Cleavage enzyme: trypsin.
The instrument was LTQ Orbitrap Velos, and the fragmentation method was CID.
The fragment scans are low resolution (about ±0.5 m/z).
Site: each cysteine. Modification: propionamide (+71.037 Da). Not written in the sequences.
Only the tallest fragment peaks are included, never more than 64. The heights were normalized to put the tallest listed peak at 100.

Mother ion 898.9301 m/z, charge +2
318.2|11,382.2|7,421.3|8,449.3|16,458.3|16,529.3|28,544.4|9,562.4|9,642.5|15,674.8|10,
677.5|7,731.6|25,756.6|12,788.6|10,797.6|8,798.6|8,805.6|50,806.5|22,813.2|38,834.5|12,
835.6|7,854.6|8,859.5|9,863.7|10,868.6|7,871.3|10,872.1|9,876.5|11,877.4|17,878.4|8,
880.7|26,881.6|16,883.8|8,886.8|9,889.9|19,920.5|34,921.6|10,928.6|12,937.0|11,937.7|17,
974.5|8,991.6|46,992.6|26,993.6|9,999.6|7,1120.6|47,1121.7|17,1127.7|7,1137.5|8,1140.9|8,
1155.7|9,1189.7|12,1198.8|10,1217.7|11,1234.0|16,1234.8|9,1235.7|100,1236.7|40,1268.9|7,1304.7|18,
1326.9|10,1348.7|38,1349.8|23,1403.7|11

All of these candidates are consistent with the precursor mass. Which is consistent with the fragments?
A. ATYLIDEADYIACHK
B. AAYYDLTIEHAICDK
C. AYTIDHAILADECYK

ATYLIDEADYIACHK (A). Counting the matched b and y ions gives 19 for A, 4 for B and 6 for C.

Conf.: confident, 99%
Annotation:
- 318.2: b3-H2O
- 421.3: a4
- 449.3: b4
- 458.3: y3
- 529.3: y4
- 544.4: b5-H2O
- 562.4: b5
- 642.5: y5
- 677.5: b6
- 731.6: y12^2+
- 788.6: b7-H2O or y6-NH3
- 805.6: y6
- 813.2: y13^2+
- 854.6: y14-H2O^2+
- 859.5: b8-H2O
- 863.7: y14^2+
- 877.4: b8
- 878.4: b8 isotope
- 920.5: y7
- 921.6: y7 isotope
- 974.5: b9-H2O or y8-NH3
- 991.6: y8
- 1120.6: y9
- 1121.7: y9 isotope
- 1127.7: a10
- 1155.7: b10
- 1235.7: y10
- 1236.7: y10 isotope
- 1268.9: b11
- 1348.7: y11
- 1349.8: y11 isotope